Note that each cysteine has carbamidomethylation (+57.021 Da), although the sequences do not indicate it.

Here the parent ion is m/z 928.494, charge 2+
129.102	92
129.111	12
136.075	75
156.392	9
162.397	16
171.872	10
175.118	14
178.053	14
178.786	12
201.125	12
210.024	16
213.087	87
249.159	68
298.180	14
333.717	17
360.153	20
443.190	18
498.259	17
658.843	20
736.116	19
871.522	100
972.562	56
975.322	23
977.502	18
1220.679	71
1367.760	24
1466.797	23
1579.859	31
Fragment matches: 129.102 [y1-H2O]; 136.075 [Imm-Y]; 201.125 [LS internal]; 213.087 [PD internal]; 249.159 [a2]; 360.153 [PDF internal]; 871.522 [y8]; 972.562 [y9]; 1220.679 [y11]; 1367.760 [y12]; 1579.859 [y14]
Sequences that fit: {"YLPDFTFTPLSEGIKK": 0.90}
Mods: none | Bond coverage: 5 of 15 | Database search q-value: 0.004 | Precursor neutral mass: 1854.973 Da | Order taken from the database: Y1-L2, P3-D4, T6-F7, P9-K16

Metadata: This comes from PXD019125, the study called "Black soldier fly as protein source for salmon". Sampled organism(s): Salmo salar. Skin mucus soluble protein (20 µg in PBS, pH 8 with ammonium bicarbonate) digested with trypsin overnight; nanoLC (Ultimate 3000) coupled to Q Exactive LC-MS/MS; MaxQuant label-free (MaxLFQ) quantification against salmon proteome. Conditions of this sample: material: skin mucus; time: 7 weeks of feeding. Digestion enzyme: trypsin. Measured on Q Exactive (HCD).